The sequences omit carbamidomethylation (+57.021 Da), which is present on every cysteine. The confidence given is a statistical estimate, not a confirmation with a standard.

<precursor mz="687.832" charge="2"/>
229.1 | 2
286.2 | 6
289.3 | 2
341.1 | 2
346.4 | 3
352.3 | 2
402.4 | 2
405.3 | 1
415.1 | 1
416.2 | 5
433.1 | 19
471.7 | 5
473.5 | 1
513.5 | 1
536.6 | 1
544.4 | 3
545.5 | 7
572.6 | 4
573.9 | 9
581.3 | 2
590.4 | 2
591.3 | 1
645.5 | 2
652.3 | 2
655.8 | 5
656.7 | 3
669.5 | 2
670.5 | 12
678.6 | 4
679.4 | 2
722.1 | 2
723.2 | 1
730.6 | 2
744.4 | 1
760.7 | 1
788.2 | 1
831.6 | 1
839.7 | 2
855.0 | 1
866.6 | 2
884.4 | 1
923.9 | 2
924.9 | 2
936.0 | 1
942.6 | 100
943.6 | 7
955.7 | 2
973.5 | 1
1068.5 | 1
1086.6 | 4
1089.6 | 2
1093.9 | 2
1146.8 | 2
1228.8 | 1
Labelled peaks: 289.3 -> y3 | 544.4 -> y6 | 942.6 -> y10 | 1089.6 -> y11 | 545.5 -> y11^2 | 573.9 -> y12^2 | 286.2 -> b3 | 433.1 -> b4 | 973.5 -> b10 | 1086.6 -> b11 | 943.6 -> y10 M+1
Interpretation: DLGM[+15.9949]PDGEAALAAK
Conf.: secure
Runners-up: none found
Mods: oxidation on M4
Theoretical neutral mass: 1373.6497 Da
Intensity explained: 63%
Backbone bonds with an ion: 6 of 13
Measured neutral mass: 1373.649 Da
Order not fixed by the main ion series: D1-L2, P5-E8, A12-K14

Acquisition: Source species: Homo sapiens. The sample: strain: MCF-7; material: cells; extract: immunoprecipitate, in-gel trypsin digest. The protease used was trypsin. MS2 resolution: low (0.5 m/z tolerance).